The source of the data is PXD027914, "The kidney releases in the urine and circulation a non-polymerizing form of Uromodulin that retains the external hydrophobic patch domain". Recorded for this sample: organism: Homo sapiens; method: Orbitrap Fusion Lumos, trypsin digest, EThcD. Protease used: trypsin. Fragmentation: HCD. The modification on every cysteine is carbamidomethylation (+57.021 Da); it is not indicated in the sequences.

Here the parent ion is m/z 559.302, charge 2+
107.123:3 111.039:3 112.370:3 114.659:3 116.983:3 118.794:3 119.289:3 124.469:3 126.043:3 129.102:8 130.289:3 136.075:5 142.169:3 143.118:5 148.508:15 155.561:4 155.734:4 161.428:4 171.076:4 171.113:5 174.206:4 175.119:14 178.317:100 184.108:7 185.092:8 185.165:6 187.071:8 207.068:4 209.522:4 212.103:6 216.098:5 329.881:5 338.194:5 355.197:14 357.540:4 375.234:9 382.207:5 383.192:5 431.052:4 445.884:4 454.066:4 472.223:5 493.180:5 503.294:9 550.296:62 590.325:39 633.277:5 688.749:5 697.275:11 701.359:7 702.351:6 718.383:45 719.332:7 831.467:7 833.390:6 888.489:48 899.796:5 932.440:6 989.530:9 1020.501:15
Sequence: QTGLQSQSIR
Probability correct: 0.99
Observed mass: 1116.589 Da
Peak annotations:
* 143.12 = internal GL-CO
* 171.11 = internal GL
* 175.12 = y1+
* 212.10 = b2-H2O+
* 216.10 = internal QS
* 375.23 = y3+
* 382.21 = b4-H2O+
* 383.19 = b4-NH3+
* 503.29 = y4+
* 550.30 = parent-H2O++
* 590.33 = y5+
* 701.36 = y6-NH3+
* 718.38 = y6+
* 831.47 = y7+
* 888.49 = y8+
* 989.53 = y9+